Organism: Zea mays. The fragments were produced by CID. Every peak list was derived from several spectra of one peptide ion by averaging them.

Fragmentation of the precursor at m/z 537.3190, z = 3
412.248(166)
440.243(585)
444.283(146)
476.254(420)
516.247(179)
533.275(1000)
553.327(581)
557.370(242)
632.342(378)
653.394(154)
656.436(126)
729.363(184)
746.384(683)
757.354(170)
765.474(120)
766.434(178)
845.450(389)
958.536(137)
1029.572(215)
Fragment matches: y(4) at 476.254, y(5) at 533.275, y(6) at 632.342, y(7) at 746.384, y(8) at 845.450, y(9) at 958.536, y(10) at 1029.572, b(8) at 765.474, y(5)-NH3 at 516.247, y(7)-NH3 at 729.363, int. PASLA at 440.243, int. PASLAI at 553.327
Proposed peptides:
* LVPASLAIVNVGPGFR, probability 90%
Mods: none
Formula: C75H124N20O19
Matched intensity: 80%
Order not shown by the fragments: L1-L6, P13-R16